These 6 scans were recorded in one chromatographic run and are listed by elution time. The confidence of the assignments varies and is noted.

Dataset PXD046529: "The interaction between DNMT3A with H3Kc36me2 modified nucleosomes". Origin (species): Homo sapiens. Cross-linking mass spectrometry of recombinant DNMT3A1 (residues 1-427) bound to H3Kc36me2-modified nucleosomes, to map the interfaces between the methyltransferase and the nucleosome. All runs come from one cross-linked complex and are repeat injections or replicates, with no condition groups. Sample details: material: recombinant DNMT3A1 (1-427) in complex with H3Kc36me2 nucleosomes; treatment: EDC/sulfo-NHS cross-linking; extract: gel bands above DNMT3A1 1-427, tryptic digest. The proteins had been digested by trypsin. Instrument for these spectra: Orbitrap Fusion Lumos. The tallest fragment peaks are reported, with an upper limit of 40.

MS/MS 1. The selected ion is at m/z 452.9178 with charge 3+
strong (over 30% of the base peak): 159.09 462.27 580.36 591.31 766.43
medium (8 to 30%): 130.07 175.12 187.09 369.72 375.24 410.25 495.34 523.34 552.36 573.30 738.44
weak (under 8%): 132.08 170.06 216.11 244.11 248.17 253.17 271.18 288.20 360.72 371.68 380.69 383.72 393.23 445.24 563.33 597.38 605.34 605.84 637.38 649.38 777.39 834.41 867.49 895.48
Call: [Delta:H(2)C(2)]-LRGGLGWESSLR
Probability: 70%
Could also be: none
Identified fragments:
580.36 → b6
462.27 → y4
591.31 → y5
159.09 → Imm-W
766.43 → b7
573.30 → y5-H2O
738.44 → a7
523.34 → b5
375.24 → y3
552.36 → a6
495.34 → a5
175.12 → y1
410.25 → b4
244.11 → internal-GW
288.20 → y2
216.11 → internal-GW-CO
383.72 → b7++
253.17 → b5-H2O++
777.39 → y6
380.69 → y6-NH3++
895.48 → b8
834.41 → y7
271.18 → y2-NH3
867.49 → a8
393.23 → b4-NH3
563.33 → b6-NH3
445.24 → y4-NH3

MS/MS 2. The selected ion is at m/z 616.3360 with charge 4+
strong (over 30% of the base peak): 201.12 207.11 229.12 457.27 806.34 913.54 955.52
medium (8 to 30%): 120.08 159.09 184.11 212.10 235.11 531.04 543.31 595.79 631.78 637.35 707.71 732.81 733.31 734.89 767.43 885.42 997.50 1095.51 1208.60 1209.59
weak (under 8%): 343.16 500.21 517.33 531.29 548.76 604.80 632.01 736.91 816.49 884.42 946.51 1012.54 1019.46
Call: DLLPNPPKTW[Oxidation]EEIPALDKELK
Probability: 25%
Could also be: DLLPNP[Oxidation]PKTWEEIPALDKELK [5%]; DLLPNPP[Oxidation]KTWEEIPALDKELK [5%]
Positional isomers that this scan does not fully resolve.
Identified fragments, assuming the first:
913.54 → y8
201.12 → a2
457.27 → y8++
229.12 → b2
955.52 → y16++
212.10 → internal-PN
637.35 → y16+++
734.89 → y12-H2O++
707.71 → y18+++
531.04 → y18++++
159.09 → Imm-W
184.11 → internal-PN-CO
946.51 → y16-H2O++
517.33 → y4
816.49 → y7
531.29 → y18++++ isotope
1012.54 → y17++

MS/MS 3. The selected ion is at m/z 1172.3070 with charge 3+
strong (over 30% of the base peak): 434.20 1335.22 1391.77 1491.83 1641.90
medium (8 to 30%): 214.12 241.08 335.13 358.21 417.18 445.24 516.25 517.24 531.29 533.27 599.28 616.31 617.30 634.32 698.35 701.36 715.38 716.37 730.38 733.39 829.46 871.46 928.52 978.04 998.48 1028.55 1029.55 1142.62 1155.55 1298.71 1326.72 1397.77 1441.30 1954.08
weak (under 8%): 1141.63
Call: VNYGVTVLPTFK[Carbamidomethyl]GQPSKPFVGVLSAGINAASPNK
Probability: 30%
Could also be: none
Identified fragments:
1335.22 → y26++
1641.90 → y17
1391.77 → y27++
1491.83 → y29++
434.20 → b4
716.37 → internal-PTFK[Carbamidomethyl]GQ
1142.62 → y12
1298.71 → y14
214.12 → b2
616.31 → b6-H2O
358.21 → y3
871.46 → y9
445.24 → y4
1326.72 → y26-NH3++
1441.30 → y28++
715.38 → b7-H2O
533.27 → b5
335.13 → internal-NYG
634.32 → b6
1954.08 → y20
531.29 → internal-PTFK[Carbamidomethyl]
417.18 → b4-NH3
733.39 → b7
1397.77 → y15
701.36 → y7
516.25 → b5-NH3

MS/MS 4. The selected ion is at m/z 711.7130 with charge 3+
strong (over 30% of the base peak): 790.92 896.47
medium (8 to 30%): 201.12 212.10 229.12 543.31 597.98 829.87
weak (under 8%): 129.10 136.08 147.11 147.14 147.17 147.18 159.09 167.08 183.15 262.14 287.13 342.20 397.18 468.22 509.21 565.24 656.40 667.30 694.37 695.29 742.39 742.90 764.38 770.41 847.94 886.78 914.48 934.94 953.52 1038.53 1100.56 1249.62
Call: DLLPNPPK[Carbamidomethyl]TWEEIPALDK
Probability: 70%
Could also be: none
Identified fragments:
790.92 → y13++
896.47 → y15++
229.12 → b2
201.12 → a2
212.10 → internal-PN
543.31 → y5
597.98 → y15+++
847.94 → y14++
742.90 → y12++ isotope
914.48 → y8
342.20 → b3
742.39 → y12++
159.09 → Imm-W
147.11 → y1
262.14 → y2
129.10 → y1-H2O
1100.56 → y9
656.40 → y6

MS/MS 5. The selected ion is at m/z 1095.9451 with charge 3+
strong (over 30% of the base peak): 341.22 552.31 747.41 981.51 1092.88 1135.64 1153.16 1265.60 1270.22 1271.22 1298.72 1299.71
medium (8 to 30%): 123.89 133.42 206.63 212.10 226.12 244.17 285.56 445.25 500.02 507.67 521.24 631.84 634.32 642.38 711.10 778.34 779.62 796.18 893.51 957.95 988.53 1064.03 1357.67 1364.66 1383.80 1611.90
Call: YNGK[Carboxymethyl]LIAYPIAVEALSLIYNKDLLPNPPK
Probability: 35%
Could also be: none
Identified fragments:
341.22 → y3
552.31 → y5
1153.16 → y21++
747.41 → b6
1299.71 → y11 isotope
1298.72 → y11
981.51 → b8
1135.64 → y10
1270.22 → y23++
634.32 → b5
1611.90 → y14
631.84 → b11++
521.24 → b4
445.25 → internal-IAYP
893.51 → y8
212.10 → internal-PN
244.17 → y2

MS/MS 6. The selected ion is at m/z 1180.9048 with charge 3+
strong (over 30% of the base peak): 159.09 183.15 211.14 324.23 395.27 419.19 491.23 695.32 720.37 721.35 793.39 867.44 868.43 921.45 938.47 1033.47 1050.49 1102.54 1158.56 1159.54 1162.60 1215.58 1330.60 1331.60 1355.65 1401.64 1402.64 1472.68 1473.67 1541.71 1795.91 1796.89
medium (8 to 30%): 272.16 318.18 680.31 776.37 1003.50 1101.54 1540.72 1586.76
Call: unknown